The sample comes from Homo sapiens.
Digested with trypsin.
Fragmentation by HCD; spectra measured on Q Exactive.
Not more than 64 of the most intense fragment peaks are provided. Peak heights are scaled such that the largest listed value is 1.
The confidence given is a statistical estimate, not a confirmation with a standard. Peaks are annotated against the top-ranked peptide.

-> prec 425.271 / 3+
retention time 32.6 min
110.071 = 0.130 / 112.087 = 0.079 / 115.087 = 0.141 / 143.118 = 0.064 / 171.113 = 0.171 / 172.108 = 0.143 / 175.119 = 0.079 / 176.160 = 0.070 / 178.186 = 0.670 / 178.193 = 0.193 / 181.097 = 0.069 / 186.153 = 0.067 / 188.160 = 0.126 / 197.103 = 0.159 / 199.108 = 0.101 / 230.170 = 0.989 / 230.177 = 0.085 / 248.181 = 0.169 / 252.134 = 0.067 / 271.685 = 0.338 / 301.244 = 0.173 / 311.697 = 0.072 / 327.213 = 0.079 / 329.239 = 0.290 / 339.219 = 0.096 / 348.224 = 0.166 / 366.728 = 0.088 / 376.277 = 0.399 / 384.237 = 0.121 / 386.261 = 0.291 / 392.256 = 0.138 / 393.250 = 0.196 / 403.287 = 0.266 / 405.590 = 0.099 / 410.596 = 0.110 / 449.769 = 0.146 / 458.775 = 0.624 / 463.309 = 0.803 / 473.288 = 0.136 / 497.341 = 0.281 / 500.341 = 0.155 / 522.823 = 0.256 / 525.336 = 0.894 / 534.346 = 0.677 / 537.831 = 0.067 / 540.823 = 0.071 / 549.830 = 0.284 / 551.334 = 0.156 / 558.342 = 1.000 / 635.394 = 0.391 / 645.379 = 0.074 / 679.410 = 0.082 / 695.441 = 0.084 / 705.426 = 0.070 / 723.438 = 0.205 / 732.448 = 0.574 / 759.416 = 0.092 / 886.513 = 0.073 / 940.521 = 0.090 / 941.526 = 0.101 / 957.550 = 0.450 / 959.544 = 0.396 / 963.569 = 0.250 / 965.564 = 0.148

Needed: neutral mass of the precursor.
That works out to 1272.791 Da: (m/z − 1.00728) × 3.

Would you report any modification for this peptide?
Yes, it has a TMT 6/10/11-plex tag on the N-terminus and a TMT 6/10/11-plex tag on K8.

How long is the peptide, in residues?
Number of residues: 8.

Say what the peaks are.
376.28 y1+ +K(+229.16)
463.31 y2+ +S
534.35 y3+ +A
635.39 y4+ +T
732.45 y5+ +P
366.73 y5++
473.29 y7++ +GR
329.24 b1+ +(+229.16)-V
386.26 b2+ +G
271.69 b3++ +R
449.77 b7++
525.34 b3-NH3+
311.70 b4-NH3++
723.44 b5-NH3+
301.24 a1+
112.09 imm. R-NH3
230.17 whole tag

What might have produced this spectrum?
1. (+229.16)-VGRPTASK(+229.16) - 99%

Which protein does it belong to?
Nuclear ubiquitous casein and cyclin-dependent kinase substrate 1 (NUCKS1, Q9H1E3), residues 189 to 196.